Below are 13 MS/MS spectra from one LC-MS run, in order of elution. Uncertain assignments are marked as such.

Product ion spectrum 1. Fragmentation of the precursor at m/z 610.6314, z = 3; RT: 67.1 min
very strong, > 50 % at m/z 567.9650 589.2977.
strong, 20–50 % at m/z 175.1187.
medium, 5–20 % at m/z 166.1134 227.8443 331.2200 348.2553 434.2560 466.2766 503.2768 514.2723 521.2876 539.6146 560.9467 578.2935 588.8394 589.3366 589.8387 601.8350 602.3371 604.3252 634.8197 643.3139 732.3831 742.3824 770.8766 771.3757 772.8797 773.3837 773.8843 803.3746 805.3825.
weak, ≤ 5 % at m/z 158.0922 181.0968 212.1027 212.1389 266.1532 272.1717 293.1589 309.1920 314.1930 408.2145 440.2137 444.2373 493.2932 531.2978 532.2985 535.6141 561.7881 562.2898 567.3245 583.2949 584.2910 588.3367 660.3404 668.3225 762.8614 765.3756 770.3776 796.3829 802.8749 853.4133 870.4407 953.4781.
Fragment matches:
  175.1187 y1 +R
  331.2200 y2 +R
  166.1134 y2(2+)
  531.2978 y4 +AE
  266.1532 y4(2+)
  660.3404 y5 +E
  444.2373 y7(2+) +QV
  434.2560 b1 +[+304.2071]-E
  521.2876 b2 +S
  668.3225 b3 +M[+15.9949]
  796.3829 b4 +Q
  158.0922 y1-NH3
  314.1930 y2-NH3
  514.2723 y4-NH3
  643.3139 y5-NH3
  742.3824 y6-NH3
  870.4407 y7-NH3
  503.2768 b2-H2O
  604.3252 b3-CH4SO
  732.3831 b4-CH4SO
  493.2932 a2
  589.2977 p-CH4SO(3+)
Possible sequences:
#1 [+304.2071]-ESM[+15.9949]QM[+15.9949]QVEAERR (99%)
Mods: a TMTpro tag on the N-terminus, oxidation on M3 and oxidation on M5
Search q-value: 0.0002

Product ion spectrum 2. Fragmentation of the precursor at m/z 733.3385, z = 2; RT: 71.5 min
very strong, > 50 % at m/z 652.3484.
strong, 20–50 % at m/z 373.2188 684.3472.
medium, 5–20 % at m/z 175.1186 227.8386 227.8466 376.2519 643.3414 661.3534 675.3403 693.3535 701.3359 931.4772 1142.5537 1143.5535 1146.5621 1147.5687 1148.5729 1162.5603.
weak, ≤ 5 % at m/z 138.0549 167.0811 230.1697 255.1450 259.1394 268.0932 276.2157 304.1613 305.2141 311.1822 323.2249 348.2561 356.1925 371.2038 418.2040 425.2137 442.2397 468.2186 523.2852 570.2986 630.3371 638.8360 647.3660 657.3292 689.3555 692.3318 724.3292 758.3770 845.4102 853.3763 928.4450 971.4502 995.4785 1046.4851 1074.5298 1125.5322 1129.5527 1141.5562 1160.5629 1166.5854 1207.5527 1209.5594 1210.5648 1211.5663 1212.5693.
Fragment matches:
  175.1186 y1 +R
  373.2188 y3 +PT
  376.2519 b1 +[+304.2071]-A
  523.2852 b2 +M[+15.9949]
  259.1394 y2-NH3
  356.1925 y3-NH3
  442.2397 y4-H3PO4
  570.2986 y5-H3PO4
  657.3292 y6-H3PO4
  758.3770 y7-H3PO4
  845.4102 y8-H3PO4
  647.3660 b4-CH4SO
  693.3535 b4-H2O
  995.4785 b7-H3PO4
  348.2561 a1
  684.3472 p-H3PO4(2+)
  701.3359 p-CH4SO(2+)
  724.3292 p-H2O(2+)
  305.2141 cleaved tag
Possible sequences:
#1 [+304.2071]-AM[+15.9949]STSQS[+79.9663]PTR (55%)
#2 [+304.2071]-AM[+15.9949]ST[+79.9663]SQSPTR (35%)
#3 [+304.2071]-AM[+15.9949]S[+79.9663]TSQSPTR (10%)
Too few site-determining ions to place the modification firmly.

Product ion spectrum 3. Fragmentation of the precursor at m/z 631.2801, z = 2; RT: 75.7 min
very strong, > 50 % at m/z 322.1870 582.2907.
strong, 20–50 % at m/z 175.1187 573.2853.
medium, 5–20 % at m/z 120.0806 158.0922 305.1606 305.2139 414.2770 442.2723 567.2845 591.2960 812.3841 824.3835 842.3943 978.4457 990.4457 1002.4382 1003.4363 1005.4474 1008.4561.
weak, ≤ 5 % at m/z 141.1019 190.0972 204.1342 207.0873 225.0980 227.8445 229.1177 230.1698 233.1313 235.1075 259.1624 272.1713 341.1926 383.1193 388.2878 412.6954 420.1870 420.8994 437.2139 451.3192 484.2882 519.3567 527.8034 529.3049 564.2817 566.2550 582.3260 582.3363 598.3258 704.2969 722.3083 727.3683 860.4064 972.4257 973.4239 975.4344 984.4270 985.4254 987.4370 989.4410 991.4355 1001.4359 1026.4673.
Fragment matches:
  175.1187 y1 +R
  322.1870 y2 +F
  437.2139 y3 +D
  566.2550 y4 +E
  442.2723 b1 +[+304.2071]-H
  529.3049 b2 +S
  158.0922 y1-NH3
  305.1606 y2-NH3
  420.1870 y3-NH3
  722.3083 y6-H3PO4
  598.3258 b3-H3PO4
  727.3683 b4-H3PO4
  842.3943 b5-H3PO4
  414.2770 a1
  582.2907 p-H3PO4(2+)
  120.0806 imm(F)
  305.2139 cleaved tag
Possible sequences:
#1 [+304.2071]-HSS[+79.9663]EDFR (95%)
Mods: a TMTpro tag on the N-terminus and phosphorylation on S3
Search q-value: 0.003

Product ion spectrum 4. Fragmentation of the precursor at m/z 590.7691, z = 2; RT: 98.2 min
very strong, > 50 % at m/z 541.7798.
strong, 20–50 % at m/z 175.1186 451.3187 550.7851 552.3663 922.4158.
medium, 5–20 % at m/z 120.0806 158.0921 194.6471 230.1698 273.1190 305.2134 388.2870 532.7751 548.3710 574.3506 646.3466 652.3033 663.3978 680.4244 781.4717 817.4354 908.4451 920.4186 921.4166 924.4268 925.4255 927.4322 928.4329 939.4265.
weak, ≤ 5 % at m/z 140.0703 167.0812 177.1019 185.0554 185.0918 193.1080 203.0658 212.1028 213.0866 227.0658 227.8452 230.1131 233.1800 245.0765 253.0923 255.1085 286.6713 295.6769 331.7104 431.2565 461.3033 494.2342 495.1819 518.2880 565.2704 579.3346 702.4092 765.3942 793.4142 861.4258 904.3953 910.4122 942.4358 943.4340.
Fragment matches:
  175.1186 y1 +R
  494.2342 y4 +GFD
  565.2704 y5 +A
  652.3033 y6 +S
  158.0921 y1-NH3
  273.1190 y2-NH3
  431.2565 b2-H3PO4
  518.2880 b3-H3PO4
  646.3466 b5-H3PO4
  793.4142 b6-H3PO4
  908.4451 b7-H3PO4
  541.7798 p-H3PO4(2+)
  120.0806 imm(F)
  305.2134 cleaved tag
Possible sequences:
#1 [+304.2071]-GS[+79.9663]SAGFDR (98%)
Mods: a TMTpro tag on the N-terminus and phosphorylation on S2
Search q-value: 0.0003

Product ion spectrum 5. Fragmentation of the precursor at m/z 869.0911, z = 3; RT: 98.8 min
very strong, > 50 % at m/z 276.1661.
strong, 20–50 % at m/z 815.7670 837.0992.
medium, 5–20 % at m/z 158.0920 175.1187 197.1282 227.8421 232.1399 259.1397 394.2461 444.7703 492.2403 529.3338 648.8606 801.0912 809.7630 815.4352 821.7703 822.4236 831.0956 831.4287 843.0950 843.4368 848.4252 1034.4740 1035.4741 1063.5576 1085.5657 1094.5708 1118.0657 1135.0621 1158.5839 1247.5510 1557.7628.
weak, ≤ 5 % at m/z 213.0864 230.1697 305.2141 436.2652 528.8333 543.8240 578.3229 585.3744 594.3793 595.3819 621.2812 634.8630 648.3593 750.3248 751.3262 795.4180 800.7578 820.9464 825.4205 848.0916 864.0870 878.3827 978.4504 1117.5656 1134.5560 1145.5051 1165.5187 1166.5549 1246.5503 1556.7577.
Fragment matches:
  175.1187 y1 +R
  276.1661 y2 +T
  492.2403 y4 +TD
  621.2812 y5 +E
  750.3248 y6 +E
  878.3827 y7 +Q
  1034.4740 y9 +GV
  648.3593 b8(2+)
  158.0920 y1-NH3
  259.1397 y2-NH3
  1145.5051 y10-H2O
  1246.5503 y11-CH4SO
  394.2461 b4-H3PO4(2+)
  444.7703 b5-H3PO4(2+)
  305.2141 cleaved tag
  648.8606 b8(2+) 13C
  1035.4741 y9 13C
Possible sequences:
#1 [+304.2071]-RRTS[+79.9663]TPVIM[+15.9949]EGVQEETDTR (70%)
#2 [+304.2071]-RRT[+79.9663]STPVIM[+15.9949]EGVQEETDTR (20%)
#3 [+304.2071]-RRTST[+79.9663]PVIM[+15.9949]EGVQEETDTR (10%)
Too few site-determining ions to place the modification firmly.

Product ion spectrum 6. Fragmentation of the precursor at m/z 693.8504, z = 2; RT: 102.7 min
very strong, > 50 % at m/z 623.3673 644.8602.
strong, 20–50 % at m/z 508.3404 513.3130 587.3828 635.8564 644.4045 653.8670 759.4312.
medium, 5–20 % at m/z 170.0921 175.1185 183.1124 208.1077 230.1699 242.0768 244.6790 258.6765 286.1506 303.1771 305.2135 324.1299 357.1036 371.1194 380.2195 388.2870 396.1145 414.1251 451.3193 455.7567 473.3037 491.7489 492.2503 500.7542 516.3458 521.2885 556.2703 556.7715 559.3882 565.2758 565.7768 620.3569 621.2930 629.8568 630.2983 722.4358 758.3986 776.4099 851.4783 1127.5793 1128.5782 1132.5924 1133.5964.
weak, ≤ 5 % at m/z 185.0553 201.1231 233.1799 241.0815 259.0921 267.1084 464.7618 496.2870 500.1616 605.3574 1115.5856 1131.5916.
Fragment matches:
  175.1185 y1 +R
  303.1771 y2 +Q
  513.3130 y4 +PI
  521.2885 b2 +[+304.2071]-SE
  620.3569 b3 +V
  286.1506 y2-NH3
  496.2870 y4-NH3
  776.4099 b5-H3PO4
  644.8602 p-H3PO4(2+)
  305.2135 cleaved tag
Possible sequences:
#1 [+304.2071]-SEVSS[+79.9663]PIQR (80%)
#2 [+304.2071]-SEVS[+79.9663]SPIQR (20%)
Too few site-determining ions to place the modification firmly.

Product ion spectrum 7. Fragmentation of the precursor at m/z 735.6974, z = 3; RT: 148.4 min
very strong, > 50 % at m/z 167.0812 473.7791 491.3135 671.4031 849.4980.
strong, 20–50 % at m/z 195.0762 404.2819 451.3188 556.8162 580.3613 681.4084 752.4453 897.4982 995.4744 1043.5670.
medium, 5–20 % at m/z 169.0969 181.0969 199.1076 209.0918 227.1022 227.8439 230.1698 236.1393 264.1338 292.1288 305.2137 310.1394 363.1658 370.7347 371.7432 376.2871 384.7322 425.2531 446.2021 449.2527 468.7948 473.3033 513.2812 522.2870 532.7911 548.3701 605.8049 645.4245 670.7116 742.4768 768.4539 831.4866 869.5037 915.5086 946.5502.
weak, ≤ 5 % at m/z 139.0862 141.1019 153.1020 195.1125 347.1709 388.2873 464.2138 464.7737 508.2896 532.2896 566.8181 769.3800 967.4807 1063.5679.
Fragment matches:
  451.3188 y1 +K[+304.2071]
  580.3613 y2 +E
  681.4084 y3 +T
  752.4453 y4 +A
  849.4980 y5 +P
  425.2531 y5(2+)
  946.5502 y6 +P
  473.7791 y6(2+)
  605.8049 y8(2+) +PS[+79.9663]
  404.2819 b1 +[+304.2071]-V
  491.3135 b2 +S
  769.3800 b4 +PT[+79.9663]
  995.4744 b6 +PE
  831.4866 y5-H2O
  464.7737 y6-H2O(2+)
  508.2896 y7-H3PO4(2+)
  556.8162 y8-H3PO4(2+)
  473.3033 b2-H2O
  671.4031 b4-H3PO4
  768.4539 b5-H3PO4
  897.4982 b6-H3PO4
  376.2871 a1
  967.4807 a6
  141.1019 int(PA-CO)
  169.0969 int(PA)
  195.1125 int(PP)
  199.1076 int(PE-CO)
  209.0918 int(PE-H2O)
  227.1022 int(PE)
  305.2137 cleaved tag
Possible sequences:
#1 [+304.2071]-VSPT[+79.9663]PEPS[+79.9663]PPATEK[+304.2071] (98%)
Mods: a TMTpro tag on the N-terminus, phosphorylation on T4, phosphorylation on S8 and a TMTpro tag on K14
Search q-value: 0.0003

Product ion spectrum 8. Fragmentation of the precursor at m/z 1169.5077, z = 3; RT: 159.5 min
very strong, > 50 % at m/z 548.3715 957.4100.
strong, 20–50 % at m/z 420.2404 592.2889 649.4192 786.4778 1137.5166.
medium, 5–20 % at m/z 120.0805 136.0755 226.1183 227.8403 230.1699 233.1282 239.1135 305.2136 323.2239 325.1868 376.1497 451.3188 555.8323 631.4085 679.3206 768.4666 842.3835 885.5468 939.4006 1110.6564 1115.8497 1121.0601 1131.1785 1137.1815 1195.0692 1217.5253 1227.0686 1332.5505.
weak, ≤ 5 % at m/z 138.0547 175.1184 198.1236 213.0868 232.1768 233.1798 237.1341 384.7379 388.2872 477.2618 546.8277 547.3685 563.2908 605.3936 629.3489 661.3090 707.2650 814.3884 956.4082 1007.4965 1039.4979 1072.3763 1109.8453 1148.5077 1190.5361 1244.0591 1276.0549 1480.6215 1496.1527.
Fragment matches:
  451.3188 y1 +K[+304.2071]
  548.3715 y2 +P
  649.4192 y3 +T
  786.4778 y4 +H
  885.5468 y5 +V
  1110.6564 y7 +PQ
  555.8323 y7(2+)
  629.3489 y8(2+) +M[+15.9949]
  420.2404 b1 +[+304.2071]-D
  477.2618 b2 +G
  592.2889 b3 +D
  679.3206 b4 +S
  842.3835 b5 +Y
  957.4100 b6 +D
  1217.5253 b8 +PY
  1332.5505 b9 +D
  631.4085 y3-H2O
  768.4666 y4-H2O
  384.7379 y4-H2O(2+)
  546.8277 y7-H2O(2+)
  661.3090 b4-H2O
  939.4006 b6-H2O
  814.3884 a5
  198.1236 int(PQ-CO)
  213.0868 int(DP)
  226.1183 int(PQ)
  237.1341 int(VH)
  239.1135 int(HT)
  325.1868 int(PQV)
  376.1497 int(YDP)
  563.2908 int(PQVHT)
  120.0805 imm(F)
  136.0755 imm(Y)
  305.2136 cleaved tag
Possible sequences:
#1 [+304.2071]-DGDSYDPYDFS[+79.9663]DTEEEM[+15.9949]PQVHTPK[+304.2071] (65%)
#2 [+304.2071]-DGDSYDPYDFSDT[+79.9663]EEEM[+15.9949]PQVHTPK[+304.2071] (35%)
Too few site-determining ions to place the modification firmly.

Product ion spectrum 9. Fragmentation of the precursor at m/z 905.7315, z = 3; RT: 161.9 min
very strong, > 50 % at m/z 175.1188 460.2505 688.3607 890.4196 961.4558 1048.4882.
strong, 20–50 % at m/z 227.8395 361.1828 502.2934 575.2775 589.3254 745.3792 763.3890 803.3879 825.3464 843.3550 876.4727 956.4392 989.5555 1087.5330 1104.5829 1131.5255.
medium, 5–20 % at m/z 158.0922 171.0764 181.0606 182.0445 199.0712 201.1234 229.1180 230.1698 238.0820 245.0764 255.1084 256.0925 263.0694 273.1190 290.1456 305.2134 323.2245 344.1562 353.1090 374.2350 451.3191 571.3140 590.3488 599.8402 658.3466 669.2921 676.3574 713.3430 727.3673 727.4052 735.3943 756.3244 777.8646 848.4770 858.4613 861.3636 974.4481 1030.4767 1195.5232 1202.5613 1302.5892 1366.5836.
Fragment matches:
  175.1188 y1 +R
  290.1456 y2 +D
  361.1828 y3 +A
  460.2505 y4 +V
  575.2775 y5 +D
  688.3607 y6 +L
  803.3879 y7 +D
  890.4196 y8 +S
  961.4558 y9 +A
  1048.4882 y10 +S
  1195.5232 y11 +M[+15.9949]
  1366.5836 y13 +GN
  861.3636 b5
  974.4481 b6 +L
  1087.5330 b7 +L
  1202.5613 b8 +D
  158.0922 y1-NH3
  273.1190 y2-NH3
  344.1562 y3-NH3
  1030.4767 y10-H2O
  1131.5255 y11-CH4SO
  1302.5892 y13-CH4SO
  502.2934 b2-H3PO4
  589.3254 b3-H3PO4
  669.2921 b3-H2O
  676.3574 b4-H3PO4
  756.3244 b4-H2O
  763.3890 b5-H3PO4
  843.3550 b5-H2O
  876.4727 b6-H3PO4
  956.4392 b6-H2O
  989.5555 b7-H3PO4
  1104.5829 b8-H3PO4
  201.1234 int(SL)
  229.1180 int(LD)
  263.0694 int(DM[+15.9949])
  305.2134 cleaved tag
Possible sequences:
#1 [+304.2071]-S[+79.9663]QSSSLLDM[+15.9949]GNM[+15.9949]SASDLDVADR (98%)
Mods: a TMTpro tag on the N-terminus, phosphorylation on S1, oxidation on M9 and oxidation on M12

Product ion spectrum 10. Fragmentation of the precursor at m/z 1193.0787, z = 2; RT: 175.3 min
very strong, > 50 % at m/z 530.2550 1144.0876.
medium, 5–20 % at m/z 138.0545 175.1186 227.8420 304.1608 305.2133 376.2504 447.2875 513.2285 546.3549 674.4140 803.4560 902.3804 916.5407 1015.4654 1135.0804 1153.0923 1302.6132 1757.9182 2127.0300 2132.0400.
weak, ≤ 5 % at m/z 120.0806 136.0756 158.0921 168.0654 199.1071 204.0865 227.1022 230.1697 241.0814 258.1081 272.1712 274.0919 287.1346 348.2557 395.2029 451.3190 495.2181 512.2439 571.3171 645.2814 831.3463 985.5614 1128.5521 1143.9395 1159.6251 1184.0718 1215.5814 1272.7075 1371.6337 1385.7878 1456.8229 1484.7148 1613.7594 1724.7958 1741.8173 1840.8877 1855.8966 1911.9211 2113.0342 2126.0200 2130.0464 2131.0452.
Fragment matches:
  175.1186 y1 +R
  304.1608 y2 +E
  530.2550 y4 +PE
  645.2814 y5 +D
  831.3463 y7 +GE
  902.3804 y8 +A
  1015.4654 y9 +L
  1128.5521 y10 +I
  1215.5814 y11 +S
  1302.6132 y12 +S
  376.2504 b1 +[+304.2071]-A
  447.2875 b2 +A
  546.3549 b3 +V
  674.4140 b4 +Q
  803.4560 b5 +E
  916.5407 b6 +L
  1855.8966 b15
  158.0921 y1-NH3
  287.1346 y2-NH3
  512.2439 y4-H2O
  513.2285 y4-NH3
  1371.6337 y13-H3PO4
  1484.7148 y14-H3PO4
  1613.7594 y15-H3PO4
  1741.8173 y16-H3PO4
  1840.8877 y17-H3PO4
  1911.9211 y18-H3PO4
  985.5614 b7-H3PO4
  1159.6251 b9-H3PO4
  1272.7075 b10-H3PO4
  1385.7878 b11-H3PO4
  1456.8229 b12-H3PO4
  1757.9182 b15-H3PO4
  348.2557 a1
  1144.0876 p-H3PO4(2+)
  1184.0718 p-H2O(2+)
  199.1071 int(PE-CO)
  227.1022 int(PE)
  258.1081 int(QE)
  305.2133 cleaved tag
Possible sequences:
#1 [+304.2071]-AAVQELS[+79.9663]SSILAGEDPEER (98%)
Mods: a TMTpro tag on the N-terminus and phosphorylation on S7
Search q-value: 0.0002

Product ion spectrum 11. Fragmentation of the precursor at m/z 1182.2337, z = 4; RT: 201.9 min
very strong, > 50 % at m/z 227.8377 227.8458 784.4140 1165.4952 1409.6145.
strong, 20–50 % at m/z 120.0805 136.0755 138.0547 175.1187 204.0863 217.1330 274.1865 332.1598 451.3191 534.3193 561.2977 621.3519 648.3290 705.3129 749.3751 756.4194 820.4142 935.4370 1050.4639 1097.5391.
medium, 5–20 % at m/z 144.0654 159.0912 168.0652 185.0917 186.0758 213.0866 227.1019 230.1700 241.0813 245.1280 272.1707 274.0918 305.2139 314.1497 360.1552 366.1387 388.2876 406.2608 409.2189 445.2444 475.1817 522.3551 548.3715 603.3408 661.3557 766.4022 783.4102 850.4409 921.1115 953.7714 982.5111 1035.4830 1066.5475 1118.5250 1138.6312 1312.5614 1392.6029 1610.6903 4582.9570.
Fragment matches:
  175.1187 y1 +R
  274.1865 y2 +V
  561.2977 y5 +GTE
  648.3290 y6 +S
  749.3751 y7 +T
  820.4142 y8 +A
  935.4370 y9 +D
  1050.4639 y10 +D
  1165.4952 y11 +D
  1312.5614 y12 +F
  1409.6145 y13 +P
  705.3129 y13(2+)
  1610.6903 y15 +SN
  406.2608 b1 +[+304.2071]-T
  534.3193 b2 +Q
  621.3519 b3 +S
  784.4140 b4 +Y
  982.5111 b6 +PT
  1097.5391 b7 +D
  603.3408 b3-H2O
  766.4022 b4-H2O
  756.4194 a4
  217.1330 int(PF-CO)
  245.1280 int(PF)
  314.1497 int(PFS-H2O)
  332.1598 int(PFS)
  360.1552 int(PFD)
  475.1817 int(PFDD)
  120.0805 imm(F)
  136.0755 imm(Y)
  159.0912 imm(W)
  305.2139 cleaved tag
Possible sequences:
#1 [+304.2071]-TQSYPTDWS[+79.9663]DDESNNPFSSTDANGDSNPFDDDATSGTEVR (35%)
#2 [+304.2071]-TQSYPTDWSDDES[+79.9663]NNPFSSTDANGDSNPFDDDATSGTEVR (20%)
#3 [+304.2071]-TQSYPTDWSDDESNNPFS[+79.9663]STDANGDSNPFDDDATSGTEVR (15%)
#4 [+304.2071]-TQSYPTDWSDDESNNPFSS[+79.9663]TDANGDSNPFDDDATSGTEVR (15%)
Too few site-determining ions to place the modification firmly.

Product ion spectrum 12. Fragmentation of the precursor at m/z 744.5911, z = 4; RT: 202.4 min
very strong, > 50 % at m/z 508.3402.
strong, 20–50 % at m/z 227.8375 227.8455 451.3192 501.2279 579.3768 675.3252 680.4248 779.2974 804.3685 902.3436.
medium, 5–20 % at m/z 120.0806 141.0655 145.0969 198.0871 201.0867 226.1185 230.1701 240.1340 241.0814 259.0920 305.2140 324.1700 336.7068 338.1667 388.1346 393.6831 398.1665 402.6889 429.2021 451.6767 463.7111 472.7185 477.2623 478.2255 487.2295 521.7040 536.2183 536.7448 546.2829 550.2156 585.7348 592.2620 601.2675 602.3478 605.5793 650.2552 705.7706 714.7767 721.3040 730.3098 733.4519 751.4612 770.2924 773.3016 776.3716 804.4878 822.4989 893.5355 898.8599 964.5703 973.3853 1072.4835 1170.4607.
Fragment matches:
  451.3192 y1 +K[+304.2071]
  508.3402 y2 +G
  579.3768 y3 +A
  680.4248 y4 +T
  751.4612 y5 +A
  822.4989 y6 +A
  893.5355 y7 +A
  964.5703 y8 +A
  477.2623 b2 +[+304.2071]-GD
  773.3016 b4 +S[+79.9663]E
  902.3436 b5 +E
  973.3853 b6 +A
  733.4519 y5-H2O
  804.4878 y6-H2O
  602.3478 y11-H2O(2+)
  546.2829 b3-H3PO4
  675.3252 b4-H3PO4
  804.3685 b5-H3PO4
  1170.4607 b9-H3PO4
  201.0867 int(EA)
  241.0814 int(EE-H2O)
  259.0920 int(EE)
  388.1346 int(EEE)
  305.2140 cleaved tag
Possible sequences:
#1 [+304.2071]-GDS[+79.9663]EEAS[+79.9663]GAEEEVGTVAAAATAGK[+304.2071] (99%)
Mods: a TMTpro tag on the N-terminus, phosphorylation on S3, phosphorylation on S7 and a TMTpro tag on K24
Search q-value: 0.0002

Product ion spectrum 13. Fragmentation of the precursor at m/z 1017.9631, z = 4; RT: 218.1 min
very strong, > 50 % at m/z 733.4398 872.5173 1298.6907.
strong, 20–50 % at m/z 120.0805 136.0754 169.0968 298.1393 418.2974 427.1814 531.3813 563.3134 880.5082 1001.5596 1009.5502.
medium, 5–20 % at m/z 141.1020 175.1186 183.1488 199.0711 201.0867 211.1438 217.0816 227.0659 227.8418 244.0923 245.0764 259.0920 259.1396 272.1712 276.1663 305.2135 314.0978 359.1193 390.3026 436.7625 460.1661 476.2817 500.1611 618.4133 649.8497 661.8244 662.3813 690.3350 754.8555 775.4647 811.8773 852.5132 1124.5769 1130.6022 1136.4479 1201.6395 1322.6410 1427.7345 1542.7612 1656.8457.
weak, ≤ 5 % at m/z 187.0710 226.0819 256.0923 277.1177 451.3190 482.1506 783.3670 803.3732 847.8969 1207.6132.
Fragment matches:
  175.1186 y1 +R
  276.1663 y2 +T
  476.2817 y4 +SI
  563.3134 y5 +S
  662.3813 y6 +V
  775.4647 y7 +L
  872.5173 y8 +P
  436.7625 y8(2+)
  1001.5596 y9 +E
  1130.6022 y10 +E
  1201.6395 y11 +A
  1298.6907 y12 +P
  649.8497 y12(2+)
  1427.7345 y13 +E
  1542.7612 y14 +D
  418.2974 b1 +[+304.2071]-L
  531.3813 b2 +I
  618.4133 b3 +S
  733.4398 b4 +D
  880.5082 b5 +F
  1009.5502 b6 +E
  1124.5769 b7 +D
  259.1396 y2-NH3
  1207.6132 b8-H3PO4
  1322.6410 b9-H3PO4
  390.3026 a1
  852.5132 a5
  141.1020 int(PA-CO)
  169.0968 int(PA)
  183.1488 int(PL-CO)
  187.0710 int(GE)
  199.0711 int(TD-H2O)
  201.0867 int(AE)
  211.1438 int(PL)
  217.0816 int(TD)
  226.0819 int(NE-H2O)
  227.0659 int(ED-H2O)
  244.0923 int(NE)
  245.0764 int(ED)
  259.0920 int(EE)
  277.1177 int(FE)
  298.1393 int(EPA)
  359.1193 int(DNE)
  427.1814 int(EPAE)
  460.1661 int(TDNE)
  120.0805 imm(F)
  136.0754 imm(Y)
  305.2135 cleaved tag
Possible sequences:
#1 [+304.2071]-LISDFEDT[+79.9663]DGEGGAYTDNELDEPAEEPLVSSITR (99%)
Mods: a TMTpro tag on the N-terminus and phosphorylation on T8
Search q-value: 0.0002

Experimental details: The sample was sourced from Homo sapiens. The protein sample was treated with trypsin for digestion. Peptides were fragmented with HCD.